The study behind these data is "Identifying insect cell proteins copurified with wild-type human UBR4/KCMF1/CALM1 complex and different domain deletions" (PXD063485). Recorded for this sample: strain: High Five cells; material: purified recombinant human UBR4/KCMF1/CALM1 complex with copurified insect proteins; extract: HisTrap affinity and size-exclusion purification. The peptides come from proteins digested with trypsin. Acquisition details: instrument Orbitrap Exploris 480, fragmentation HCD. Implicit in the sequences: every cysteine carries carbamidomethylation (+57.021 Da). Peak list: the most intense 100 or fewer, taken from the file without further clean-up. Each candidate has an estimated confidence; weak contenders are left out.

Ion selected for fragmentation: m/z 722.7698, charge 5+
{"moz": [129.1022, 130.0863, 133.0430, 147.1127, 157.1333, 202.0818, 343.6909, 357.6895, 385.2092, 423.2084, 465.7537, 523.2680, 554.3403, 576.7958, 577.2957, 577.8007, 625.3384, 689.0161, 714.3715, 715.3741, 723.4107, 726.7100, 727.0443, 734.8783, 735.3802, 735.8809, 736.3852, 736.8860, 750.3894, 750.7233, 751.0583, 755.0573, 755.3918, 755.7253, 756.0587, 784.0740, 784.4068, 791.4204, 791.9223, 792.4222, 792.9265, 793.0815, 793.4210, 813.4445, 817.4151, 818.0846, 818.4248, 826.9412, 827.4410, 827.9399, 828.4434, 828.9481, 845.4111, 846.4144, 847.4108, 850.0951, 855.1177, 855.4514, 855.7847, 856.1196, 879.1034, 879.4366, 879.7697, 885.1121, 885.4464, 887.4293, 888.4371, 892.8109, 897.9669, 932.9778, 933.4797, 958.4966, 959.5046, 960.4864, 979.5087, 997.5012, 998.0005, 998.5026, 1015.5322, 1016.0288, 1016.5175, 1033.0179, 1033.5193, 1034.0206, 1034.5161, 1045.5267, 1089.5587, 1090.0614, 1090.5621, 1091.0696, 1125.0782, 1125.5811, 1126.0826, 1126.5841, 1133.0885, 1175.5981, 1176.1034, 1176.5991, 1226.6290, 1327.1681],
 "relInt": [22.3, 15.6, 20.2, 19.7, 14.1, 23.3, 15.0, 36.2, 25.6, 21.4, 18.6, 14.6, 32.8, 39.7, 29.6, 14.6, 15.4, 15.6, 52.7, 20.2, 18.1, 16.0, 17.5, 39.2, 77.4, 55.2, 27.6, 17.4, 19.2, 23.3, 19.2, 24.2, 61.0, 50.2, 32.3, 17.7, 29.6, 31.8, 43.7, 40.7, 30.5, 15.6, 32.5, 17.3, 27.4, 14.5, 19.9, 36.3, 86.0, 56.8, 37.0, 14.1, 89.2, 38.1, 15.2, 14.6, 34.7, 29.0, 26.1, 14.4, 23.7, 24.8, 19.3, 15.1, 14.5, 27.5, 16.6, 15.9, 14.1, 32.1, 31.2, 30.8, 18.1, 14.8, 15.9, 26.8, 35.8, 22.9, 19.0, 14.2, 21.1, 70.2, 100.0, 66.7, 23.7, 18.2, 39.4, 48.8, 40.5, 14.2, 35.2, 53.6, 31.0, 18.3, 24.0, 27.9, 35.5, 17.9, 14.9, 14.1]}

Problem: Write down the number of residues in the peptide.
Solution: Number of residues: 31.

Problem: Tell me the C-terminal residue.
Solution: K (lysine).

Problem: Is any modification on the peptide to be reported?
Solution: The answer is no.

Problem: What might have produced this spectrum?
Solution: VQRAVCMLSNTTAIAEAWARLDHKFDLMYAK, probability 99%

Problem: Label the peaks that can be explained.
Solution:
ion	m/z
y1-H2O	129.1022
y1-NH3	130.0863
immonium C(cam)	133.0430
y1	147.1127
SN internal	202.0818
b6²⁺	357.6895
AIAE internal	385.2092
b7²⁺	423.2084
b9²⁺	523.2680
b5	554.3403
y9²⁺	576.7958
y9²⁺ iso1	577.2957
y9²⁺ iso2	577.8007
y5	625.3384
y17³⁺	689.0161
b6	714.3715
b6 iso1	715.3741
y18³⁺	726.7100
y18³⁺ iso1	727.0443
y19³⁺	750.3894
y19³⁺ iso1	750.7233
y19³⁺ iso2	751.0583
y20³⁺	784.0740
y20³⁺ iso1	784.4068
a7	817.4151
a7 iso1	818.4248
b7	845.4111
b7 iso1	846.4144
b7 iso2	847.4108
y7	887.4293
y7 iso1	888.4371
y15²⁺	932.9778
y15²⁺ iso1	933.4797
b8	958.4966
b8 iso1	959.5046
y16²⁺	997.5012
y16²⁺ iso1	998.0005
y16²⁺ iso2	998.5026
y8	1015.5322
y17²⁺	1033.0179
b27³⁺	1033.5193
b9	1045.5267
y18²⁺	1089.5587
y18²⁺ iso1	1090.0614
y18²⁺ iso2	1090.5621
y18²⁺ iso3	1091.0696
y19²⁺	1125.0782
y19²⁺ iso1	1125.5811
y19²⁺ iso2	1126.0826
y19²⁺ iso3	1126.5841
y20²⁺	1175.5981
y20²⁺ iso1	1176.1034
y20²⁺ iso2	1176.5991

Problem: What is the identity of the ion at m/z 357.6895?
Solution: The ion at m/z 357.6895 is b6²⁺, corresponding to the first 6 residues (VQRAVC), charge 2+.

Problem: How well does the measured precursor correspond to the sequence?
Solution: The error is +2.0 ppm, given a calculated m/z of 722.7684.

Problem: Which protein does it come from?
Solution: Tubulin alpha chain (LOC113497986, A0A2H4WW89), residues 371 to 401; number of other genes with the same peptide: 2.

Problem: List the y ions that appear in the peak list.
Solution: y1, y5, y7, y8, y9, y15, y16, y17, y18, y19 and y20.